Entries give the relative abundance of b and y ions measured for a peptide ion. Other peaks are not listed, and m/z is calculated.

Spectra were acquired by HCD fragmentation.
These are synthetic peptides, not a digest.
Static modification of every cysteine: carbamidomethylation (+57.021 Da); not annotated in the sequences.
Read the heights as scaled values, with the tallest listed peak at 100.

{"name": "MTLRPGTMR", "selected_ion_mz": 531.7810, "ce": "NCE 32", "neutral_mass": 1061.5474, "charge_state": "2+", "Mz": [175.119, 233.095, 281.144, 306.159, 359.195, 415.737, 464.229, 466.261, 502.281, 561.281, 656.355, 757.403, 888.443], "i": [69, 22, 4, 2, 4, 6, 3, 5, 30, 100, 4, 11, 18], "annotation": ["y1", "b2", "y5 2+", "y2", "y6 2+", "y7 2+", "y4", "y8 2+", "b4", "y5", "b6", "b7", "b8"]}

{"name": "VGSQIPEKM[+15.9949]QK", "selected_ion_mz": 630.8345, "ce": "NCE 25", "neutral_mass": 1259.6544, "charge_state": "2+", "Mz": [147.113, 157.097, 244.129, 275.171, 372.188, 388.702, 422.207, 485.272, 509.273, 550.302, 552.790, 557.782, 581.300, 582.325, 679.344, 711.367, 776.397, 839.462, 889.481, 986.498, 1017.540, 1104.572, 1114.556, 1161.593], "i": [3, 2, 1, 1, 19, 1, 4, 32, 4, 7, 16, 2, 14, 1, 1, 3, 100, 1, 9, 1, 1, 1, 3, 1], "annotation": ["y1", "b2", "b3", "y2", "b4", "y6 2+", "y3", "b5", "y8 2+", "y4", "y9 2+", "b10 2+", "y10 2+", "b6", "y5", "b7", "y6", "b8", "y7", "b9", "y8", "y9", "b10", "y10"]}

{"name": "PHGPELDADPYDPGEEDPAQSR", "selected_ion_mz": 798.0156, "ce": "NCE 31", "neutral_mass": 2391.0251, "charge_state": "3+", "Mz": [175.119, 235.119, 262.151, 279.653, 292.140, 373.677, 390.210, 409.196, 461.247, 466.709, 515.235, 518.236, 543.247, 558.299, 600.760, 631.320, 654.281, 673.326, 730.818, 731.318, 746.347, 795.839, 802.369, 817.384, 931.412, 932.411, 988.433, 1029.464, 1085.486, 1192.527, 1200.513, 1307.554, 1363.576, 1460.629], "i": [4, 8, 5, 5, 2, 4, 3, 2, 3, 11, 7, 5, 86, 100, 8, 9, 6, 18, 5, 6, 11, 1, 19, 9, 9, 71, 22, 3, 63, 10, 10, 29, 2, 1], "annotation": ["y1", "b2", "y2", "y5 2+", "b3", "b7 2+", "y3", "b8 2+", "y4", "b9 2+", "b10 2+", "b5", "y10 2+", "y5", "y11 2+", "b6", "b12 2+", "y6", "y13 2+", "b14 2+", "b7", "b15 2+", "y7", "b8", "y8", "b9", "y9", "b10", "y10", "b11", "y11", "b12", "y12", "y13"]}

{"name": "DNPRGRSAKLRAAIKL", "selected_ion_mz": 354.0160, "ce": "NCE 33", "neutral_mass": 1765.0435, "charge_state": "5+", "Mz": [132.102, 230.077, 260.197, 336.232, 373.281, 392.774, 428.614], "i": [100, 15, 28, 13, 4, 21, 9], "annotation": ["y1", "b2", "y2", "y6 2+", "y3", "y7 2+", "y12 3+"]}

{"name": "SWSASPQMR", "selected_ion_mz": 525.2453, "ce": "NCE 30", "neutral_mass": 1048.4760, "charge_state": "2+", "Mz": [175.119, 266.139, 274.119, 306.159, 361.151, 531.271, 618.303, 689.340, 776.372], "i": [4, 1, 30, 2, 3, 19, 17, 20, 100], "annotation": ["y1", "y4 2+", "b2", "y2", "b3", "y4", "y5", "y6", "y7"]}

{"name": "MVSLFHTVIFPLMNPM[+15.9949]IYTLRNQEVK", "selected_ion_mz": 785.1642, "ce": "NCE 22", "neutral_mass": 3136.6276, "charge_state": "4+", "Mz": [147.113, 231.116, 246.181, 408.707, 458.241, 503.269, 514.784, 588.318, 636.844, 655.010, 693.386, 704.032, 715.360, 754.401, 758.906, 773.426, 811.422, 816.407, 876.942, 915.476, 933.484, 964.825, 969.847, 982.011, 1028.560, 1055.545, 1112.087, 1175.628], "i": [4, 21, 2, 3, 8, 3, 13, 18, 19, 100, 14, 35, 4, 27, 5, 7, 26, 8, 31, 16, 14, 4, 35, 100, 36, 15, 6, 26], "annotation": ["y1", "b2", "y2", "b7 2+", "b8 2+", "y12 3+", "b9 2+", "b10 2+", "b11 2+", "y16 3+", "b12 2+", "y17 3+", "b6", "y12 2+", "b13 2+", "y6", "y13 2+", "b7", "y14 2+", "b8", "y15 2+", "b24 3+", "y24 3+", "y16 2+", "b9", "y17 2+", "y18 2+", "b10"]}

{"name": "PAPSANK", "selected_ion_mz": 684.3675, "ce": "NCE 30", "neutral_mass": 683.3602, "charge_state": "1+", "Mz": [147.113, 169.097, 261.156, 332.193, 353.182, 424.219, 516.278, 538.262, 587.315], "i": [19, 12, 7, 5, 6, 9, 100, 10, 11], "annotation": ["y1", "b2", "y2", "y3", "b4", "b5", "y5", "b6", "y6"]}

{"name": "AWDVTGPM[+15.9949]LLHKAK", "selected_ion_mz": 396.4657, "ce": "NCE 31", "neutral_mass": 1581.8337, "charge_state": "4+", "Mz": [147.113, 218.150, 242.156, 258.124, 298.698, 318.525, 337.532, 346.245, 373.151, 404.237, 428.757, 472.219, 477.284, 483.304, 505.794, 596.388, 630.288, 663.366, 709.472, 856.507], "i": [38, 25, 3, 45, 4, 29, 6, 21, 100, 8, 15, 11, 71, 32, 62, 26, 2, 3, 22, 8], "annotation": ["y1", "y2", "y4 2+", "b2", "y5 2+", "y8 3+", "y9 3+", "y3", "b3", "y11 3+", "y7 2+", "b4", "y8 2+", "y4", "y9 2+", "y5", "b6", "y12 2+", "y6", "y7"]}

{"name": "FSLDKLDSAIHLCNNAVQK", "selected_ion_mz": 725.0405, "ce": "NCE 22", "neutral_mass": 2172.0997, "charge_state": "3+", "Mz": [147.113, 235.108, 275.171, 463.219, 542.272, 591.314, 614.322, 670.864, 677.848, 735.362, 791.904, 819.425, 833.393, 855.951, 900.441, 913.465, 946.477, 949.975, 1014.004, 1090.578], "i": [42, 19, 32, 31, 60, 17, 66, 39, 50, 33, 40, 24, 57, 100, 47, 44, 45, 54, 32, 23], "annotation": ["y1", "b2", "y2", "b4", "y9 2+", "b5", "b11 2+", "b12 2+", "y12 2+", "y13 2+", "y14 2+", "b7", "y7", "y15 2+", "b16 2+", "y16 2+", "y8", "b17 2+", "b18 2+", "b10"]}

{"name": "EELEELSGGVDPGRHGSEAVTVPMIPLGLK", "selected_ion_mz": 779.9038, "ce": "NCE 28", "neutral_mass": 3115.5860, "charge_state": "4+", "Mz": [147.113, 259.092, 260.197, 317.218, 372.177, 434.770, 484.304, 501.219, 527.355, 630.262, 640.439, 771.480, 868.532, 896.438, 939.927, 980.046, 996.522, 1024.980, 1037.559, 1068.649, 1075.503, 1125.038], "i": [9, 23, 3, 7, 14, 65, 2, 4, 54, 3, 18, 10, 100, 3, 5, 8, 2, 5, 3, 6, 11, 3], "annotation": ["y1", "b2", "y2", "y3", "b3", "y8 2+", "y9 2+", "b4", "y5", "b5", "y6", "y7", "y8", "b26 3+", "b18 2+", "y19 2+", "y29 3+", "b20 2+", "y20 2+", "y10", "b21 2+", "b22 2+"]}

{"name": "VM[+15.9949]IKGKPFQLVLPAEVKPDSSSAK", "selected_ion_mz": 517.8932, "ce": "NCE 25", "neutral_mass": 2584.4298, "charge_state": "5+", "Mz": [147.113, 218.150, 247.111, 305.182, 346.167, 349.200, 360.195, 386.895, 405.879, 410.214, 419.918, 443.573, 457.612, 459.748, 479.246, 488.290, 514.291, 523.297, 524.269, 559.788, 579.839, 608.314, 629.373, 638.351, 664.856, 673.407, 685.915, 691.326, 714.391, 770.459, 819.421, 917.528, 918.489], "i": [2, 1, 7, 1, 2, 1, 3, 3, 76, 2, 3, 3, 1, 4, 3, 1, 1, 6, 11, 22, 28, 100, 56, 1, 6, 1, 27, 12, 1, 1, 3, 1, 2], "annotation": ["y1", "y2", "b2", "y3", "y7 2+", "b9 3+", "b3", "b10 3+", "y12 3+", "y8 2+", "b11 3+", "y13 3+", "b12 3+", "y9 2+", "y5", "b4", "y15 3+", "b9 2+", "y10 2+", "y11 2+", "b10 2+", "y12 2+", "b11 2+", "y18 3+", "y13 2+", "b6", "b12 2+", "y7", "y14 2+", "b7", "y8", "b8", "y9"]}

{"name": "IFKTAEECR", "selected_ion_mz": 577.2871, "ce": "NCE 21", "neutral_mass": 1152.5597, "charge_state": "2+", "Mz": [261.160, 335.150, 389.255, 447.211, 464.192, 490.302, 520.745, 593.235, 664.272, 765.320, 819.425, 893.415], "i": [16, 6, 13, 100, 4, 6, 42, 14, 24, 71, 5, 33], "annotation": ["b2", "y2", "b3", "y7 2+", "y3", "b4", "y8 2+", "y4", "y5", "y6", "b7", "y7"]}